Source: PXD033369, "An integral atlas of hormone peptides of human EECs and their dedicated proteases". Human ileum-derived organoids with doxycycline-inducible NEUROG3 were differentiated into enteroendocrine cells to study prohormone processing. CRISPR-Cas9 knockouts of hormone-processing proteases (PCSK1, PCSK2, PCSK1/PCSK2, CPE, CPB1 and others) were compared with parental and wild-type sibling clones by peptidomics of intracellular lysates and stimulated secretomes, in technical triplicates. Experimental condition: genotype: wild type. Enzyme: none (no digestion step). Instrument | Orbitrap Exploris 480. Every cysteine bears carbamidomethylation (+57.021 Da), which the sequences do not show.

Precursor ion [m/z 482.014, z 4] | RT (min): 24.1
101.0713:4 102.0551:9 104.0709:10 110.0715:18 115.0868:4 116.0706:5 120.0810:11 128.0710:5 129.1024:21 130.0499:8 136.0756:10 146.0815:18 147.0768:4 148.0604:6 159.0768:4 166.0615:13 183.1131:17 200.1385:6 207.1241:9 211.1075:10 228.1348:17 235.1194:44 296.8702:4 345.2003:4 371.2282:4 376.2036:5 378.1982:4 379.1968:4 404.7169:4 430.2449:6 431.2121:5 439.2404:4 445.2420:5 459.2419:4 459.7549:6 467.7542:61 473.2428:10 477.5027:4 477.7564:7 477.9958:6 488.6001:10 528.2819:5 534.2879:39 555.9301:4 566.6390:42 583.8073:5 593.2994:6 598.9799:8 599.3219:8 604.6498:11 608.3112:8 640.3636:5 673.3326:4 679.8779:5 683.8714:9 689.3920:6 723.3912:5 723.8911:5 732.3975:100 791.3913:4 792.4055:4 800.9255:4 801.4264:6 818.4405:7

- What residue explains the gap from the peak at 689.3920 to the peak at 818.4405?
  The gap amounts to 129.0485; the matching residue is glutamate (E) at residue mass 129.0426.

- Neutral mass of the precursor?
  With 1.00728 as the proton mass, (m/z − 1.00728) × 4 = 1924.027 Da.

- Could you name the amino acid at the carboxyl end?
  It is serine (S).

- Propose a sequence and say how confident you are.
  LNPHPSLGYKEIRKGES (very high)

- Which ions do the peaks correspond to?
  E immonium 102.0551, H immonium 110.0715, Y immonium 136.0756, a2 200.1385, internal PH-CO 207.1241, b2-NH3 211.1075, b2 228.1348, internal PH 235.1194, y6++ 345.2003, internal KEI 371.2282, precursor-NH3++++ 477.7564, y13+++ 488.6001, y14+++ 534.2879, y15+++ 566.6390, y10++ 583.8073, y16+++ 604.6498, y12++ 683.8714, y6 689.3920, y13-H2O++ 723.3912, y13-NH3++ 723.8911, y13++ 732.3975, y14-NH3++ 792.4055, y14++ 800.9255, y14++ 13C 801.4264, y7 818.4405

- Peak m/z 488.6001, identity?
  The signal at m/z 488.6001 corresponds to y13+++, namely the last 13 residues (PSLGYKEIRKGES), charge 3+.

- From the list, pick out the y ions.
  y6, y7, y10, y12, y13, y14, y15 and y16.

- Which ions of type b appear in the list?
  b2.

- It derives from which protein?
  Chromogranin-A (CHGA, P10645), residues 254 to 270.